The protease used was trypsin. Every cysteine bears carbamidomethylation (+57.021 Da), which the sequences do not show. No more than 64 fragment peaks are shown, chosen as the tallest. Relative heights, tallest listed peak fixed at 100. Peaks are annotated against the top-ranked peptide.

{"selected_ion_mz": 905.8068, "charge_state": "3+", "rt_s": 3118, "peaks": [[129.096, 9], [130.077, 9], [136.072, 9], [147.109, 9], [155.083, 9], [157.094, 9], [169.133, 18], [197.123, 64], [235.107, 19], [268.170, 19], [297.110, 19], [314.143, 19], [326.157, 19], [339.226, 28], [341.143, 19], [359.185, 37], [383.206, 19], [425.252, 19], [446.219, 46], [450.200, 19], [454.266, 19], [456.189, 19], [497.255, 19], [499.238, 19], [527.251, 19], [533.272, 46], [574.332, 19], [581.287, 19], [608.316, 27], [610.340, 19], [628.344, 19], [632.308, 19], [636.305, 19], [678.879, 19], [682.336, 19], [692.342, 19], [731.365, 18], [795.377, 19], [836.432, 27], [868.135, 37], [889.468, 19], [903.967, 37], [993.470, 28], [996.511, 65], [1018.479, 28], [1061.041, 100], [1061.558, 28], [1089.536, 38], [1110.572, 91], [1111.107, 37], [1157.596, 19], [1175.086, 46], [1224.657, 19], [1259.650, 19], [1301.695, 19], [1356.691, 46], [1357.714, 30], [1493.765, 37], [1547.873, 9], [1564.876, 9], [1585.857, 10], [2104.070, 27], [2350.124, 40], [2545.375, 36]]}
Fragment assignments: y1+ = 147.109, y3+ = 359.185, y4+ = 446.219, y5+ = 533.272, y6+ = 632.308, y7+ = 731.365, y9+ = 889.468, y10+ = 1018.479, y11+ = 1089.536, y13+ = 1259.650, y14+ = 1356.691, y14++ = 678.879, y15+ = 1493.765, y18++ = 903.967, y20++ = 996.511, y21++ = 1061.041, y22++ = 1110.572, y23++ = 1175.086, y24++ = 1224.657, y25+ = 2545.375, y26++ = 1301.695, b3+ = 268.170, y21-NH3+ = 2104.070, int GP = 155.083, y21++ M+1 = 1061.558, y14+ M+1 = 1357.714
Candidate sequences:
- IGPVEVENALAEHPAVAESAVVSSPDK, near certain, 99%
Mass error: +8.2 ppm; Matched intensity: 54%; Bond coverage: 20 of 26; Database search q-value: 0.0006; Order taken from the database: N8-A9, L10-E12, A15-V16, S19-A20, P25-D26